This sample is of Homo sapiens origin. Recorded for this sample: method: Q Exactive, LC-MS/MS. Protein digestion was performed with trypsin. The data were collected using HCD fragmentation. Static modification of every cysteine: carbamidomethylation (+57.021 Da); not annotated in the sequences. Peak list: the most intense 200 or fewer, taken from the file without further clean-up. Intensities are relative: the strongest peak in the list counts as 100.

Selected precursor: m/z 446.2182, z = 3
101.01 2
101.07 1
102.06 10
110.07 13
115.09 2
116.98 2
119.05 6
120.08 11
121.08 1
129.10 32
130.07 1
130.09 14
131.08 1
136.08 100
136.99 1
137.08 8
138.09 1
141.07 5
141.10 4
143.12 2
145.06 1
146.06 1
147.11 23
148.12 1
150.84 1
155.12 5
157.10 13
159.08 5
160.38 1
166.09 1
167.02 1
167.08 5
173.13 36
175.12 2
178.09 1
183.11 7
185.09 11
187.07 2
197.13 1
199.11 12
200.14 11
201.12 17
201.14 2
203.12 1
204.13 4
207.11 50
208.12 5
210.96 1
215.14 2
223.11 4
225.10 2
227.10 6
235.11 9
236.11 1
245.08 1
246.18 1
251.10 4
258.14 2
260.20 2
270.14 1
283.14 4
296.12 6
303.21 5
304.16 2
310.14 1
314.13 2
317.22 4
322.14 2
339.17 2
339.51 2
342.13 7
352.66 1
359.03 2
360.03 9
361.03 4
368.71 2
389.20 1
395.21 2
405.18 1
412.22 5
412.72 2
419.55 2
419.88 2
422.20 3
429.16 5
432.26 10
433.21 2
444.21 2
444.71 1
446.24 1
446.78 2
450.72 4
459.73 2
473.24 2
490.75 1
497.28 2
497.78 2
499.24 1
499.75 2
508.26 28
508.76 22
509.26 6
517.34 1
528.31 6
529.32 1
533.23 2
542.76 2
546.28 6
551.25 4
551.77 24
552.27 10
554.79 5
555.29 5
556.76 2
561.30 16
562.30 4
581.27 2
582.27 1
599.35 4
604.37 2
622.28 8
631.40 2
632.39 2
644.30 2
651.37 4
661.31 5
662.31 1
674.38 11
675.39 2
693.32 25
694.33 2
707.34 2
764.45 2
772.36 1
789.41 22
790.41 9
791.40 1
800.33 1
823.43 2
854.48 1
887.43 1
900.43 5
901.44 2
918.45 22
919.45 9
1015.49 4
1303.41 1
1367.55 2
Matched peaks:
mz,ion
147.11,y1 +K
303.21,y2 +R
432.26,y3 +E
561.30,y4 +E
674.38,y5 +L
789.41,y6 +D
395.21,y6(2+)
918.45,y7 +E
459.73,y7(2+)
508.26,y8(2+) +P
551.77,y9(2+) +S
235.11,b2 +AY
322.14,b3 +S
129.10,y1-H2O
130.09,y1-NH3
900.43,y7-H2O
450.72,y7-H2O(2+)
542.76,y9-H2O(2+)
207.11,a2
157.10,internal SP-CO
167.08,internal SP-H2O
185.09,internal SP
199.11,internal PE-CO
223.11,internal YS-CO
227.10,internal PE
245.08,internal ED
251.10,internal YS
296.12,internal SPE-H2O
314.13,internal SPE
342.13,internal PED
429.16,internal SPED
102.06,imm(E)
136.08,imm(Y)
137.08,imm(Y) iso1
148.12,y1 iso1
208.12,a2 iso1
236.11,b2 iso1
508.76,y8(2+) iso1
509.26,y8(2+) iso2
552.27,y9(2+) iso1
562.30,y4 iso1
790.41,y6 iso1
901.44,y7-H2O iso1
919.45,y7 iso1
Interpretation: AYSPEDLEERK - 99%
Formula: C57H89N15O22; Cleavages seen: 9 of 10; From protein: Gem-associated protein 6 (GEMIN6, Q8WXD5); Position in protein: 93-103; Species: Homo sapiens; Precursor neutral mass: 1335.633 Da; Stretches of unproven order: A1-Y2